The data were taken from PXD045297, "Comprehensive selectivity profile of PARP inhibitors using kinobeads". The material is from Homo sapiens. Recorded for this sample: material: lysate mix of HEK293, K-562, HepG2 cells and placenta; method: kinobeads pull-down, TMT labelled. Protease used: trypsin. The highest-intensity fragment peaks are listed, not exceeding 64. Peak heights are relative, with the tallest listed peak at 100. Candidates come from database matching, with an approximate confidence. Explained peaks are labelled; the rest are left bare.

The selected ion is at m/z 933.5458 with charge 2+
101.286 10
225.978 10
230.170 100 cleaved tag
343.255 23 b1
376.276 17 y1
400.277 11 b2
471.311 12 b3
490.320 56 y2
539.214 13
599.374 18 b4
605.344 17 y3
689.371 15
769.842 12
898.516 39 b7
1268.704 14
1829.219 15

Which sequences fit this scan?
(+229.16)-LGAQLADLHLDNK(+229.16)
How sure: almost certain, 99%

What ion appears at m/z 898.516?
m/z 898.516 is due to b7, that is, the first 7 residues (LGAQLAD), charge 1+.

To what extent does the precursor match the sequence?
Calculated m/z: 933.5461; error: -0.3 ppm.

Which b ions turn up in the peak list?
b1, b2, b3, b4 and b7.

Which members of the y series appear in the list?
y1, y2 and y3.